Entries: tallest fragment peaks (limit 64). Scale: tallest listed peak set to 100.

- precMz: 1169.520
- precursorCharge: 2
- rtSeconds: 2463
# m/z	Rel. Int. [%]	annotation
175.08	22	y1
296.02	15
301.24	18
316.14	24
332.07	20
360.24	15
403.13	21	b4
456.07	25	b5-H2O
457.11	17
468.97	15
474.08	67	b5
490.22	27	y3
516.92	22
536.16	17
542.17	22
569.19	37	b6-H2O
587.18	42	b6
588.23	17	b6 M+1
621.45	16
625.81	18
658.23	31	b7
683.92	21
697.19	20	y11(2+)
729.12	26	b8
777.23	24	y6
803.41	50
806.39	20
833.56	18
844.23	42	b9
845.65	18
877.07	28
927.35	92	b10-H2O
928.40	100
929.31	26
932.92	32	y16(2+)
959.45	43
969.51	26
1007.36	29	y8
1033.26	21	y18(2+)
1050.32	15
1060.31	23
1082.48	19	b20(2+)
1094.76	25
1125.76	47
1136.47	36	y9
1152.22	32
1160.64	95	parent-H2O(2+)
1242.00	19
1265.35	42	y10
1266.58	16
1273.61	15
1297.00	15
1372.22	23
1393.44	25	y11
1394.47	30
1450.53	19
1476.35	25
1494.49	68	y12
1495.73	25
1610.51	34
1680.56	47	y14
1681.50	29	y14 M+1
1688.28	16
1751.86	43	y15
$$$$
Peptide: ASDEALAADTKEEETGTEWER
Chance of being right: 99%
Modified residues: none; Calculated monoisotopic mass: 2337.0244 Da; Cleavages seen: 14 of 20; Order taken from the database: A1-D3, E14-T15, G16-E18, W19-E20

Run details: Sample source (organism): Xenopus laevis. Sample details: material: egg extract; extract: biotinylated H3.3 N-terminal tail peptide pull-down, streptavidin beads. Peptides were produced with trypsin as the protease. Acquisition: HCD on Orbitrap Fusion. Fragment tolerance: 0.5 m/z.